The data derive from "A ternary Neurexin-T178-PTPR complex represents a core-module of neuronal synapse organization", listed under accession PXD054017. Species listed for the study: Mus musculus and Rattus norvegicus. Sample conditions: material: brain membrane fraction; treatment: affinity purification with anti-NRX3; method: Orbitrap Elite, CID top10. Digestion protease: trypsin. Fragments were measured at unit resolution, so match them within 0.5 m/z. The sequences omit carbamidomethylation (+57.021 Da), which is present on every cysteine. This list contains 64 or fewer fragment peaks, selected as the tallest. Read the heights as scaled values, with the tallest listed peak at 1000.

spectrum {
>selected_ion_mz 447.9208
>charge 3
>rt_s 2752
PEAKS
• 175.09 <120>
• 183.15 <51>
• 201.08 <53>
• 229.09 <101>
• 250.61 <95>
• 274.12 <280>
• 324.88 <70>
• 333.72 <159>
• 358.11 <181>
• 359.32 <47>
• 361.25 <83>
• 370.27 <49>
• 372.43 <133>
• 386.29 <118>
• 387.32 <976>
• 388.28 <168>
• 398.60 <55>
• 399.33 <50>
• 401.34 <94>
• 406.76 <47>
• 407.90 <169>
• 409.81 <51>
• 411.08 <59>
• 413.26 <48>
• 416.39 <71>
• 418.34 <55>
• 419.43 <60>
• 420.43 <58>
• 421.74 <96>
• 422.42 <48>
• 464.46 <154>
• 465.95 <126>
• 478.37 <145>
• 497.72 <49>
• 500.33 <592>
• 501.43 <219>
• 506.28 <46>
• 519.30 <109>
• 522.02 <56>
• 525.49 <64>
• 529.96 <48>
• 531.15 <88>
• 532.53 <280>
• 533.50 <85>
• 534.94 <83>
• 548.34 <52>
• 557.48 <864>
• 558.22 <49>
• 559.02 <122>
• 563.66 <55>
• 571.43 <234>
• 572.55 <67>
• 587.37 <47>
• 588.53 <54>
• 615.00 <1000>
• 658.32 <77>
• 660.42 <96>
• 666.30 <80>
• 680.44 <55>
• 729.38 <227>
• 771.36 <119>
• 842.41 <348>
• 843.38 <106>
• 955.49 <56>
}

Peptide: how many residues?
Length: 12 residues.

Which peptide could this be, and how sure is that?
IDAREDAAILVR
Assignment confidence: high

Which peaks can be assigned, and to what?
175.09 -> y_1, 201.08 -> a_2, 229.09 -> b_2, 274.12 -> y_2, 386.29 -> b_7(2+), 387.32 -> y_3, 388.28 -> y_3 isotope, 421.74 -> b_8(2+), 478.37 -> b_9(2+), 500.33 -> y_4, 501.43 -> y_4 isotope, 522.02 -> y_9(2+), 534.94 -> b_10(2+), 548.34 -> y_10-H2O(2+), 557.48 -> y_10(2+), 571.43 -> y_5, 572.55 -> y_5 isotope, 615.00 -> y_11(2+), 771.36 -> b_7, 842.41 -> b_8, 843.38 -> b_8 isotope, 955.49 -> b_9

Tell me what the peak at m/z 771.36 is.
The annotation at m/z 771.36 is b_7, which stands for the first 7 residues (IDAREDA), charge 1+.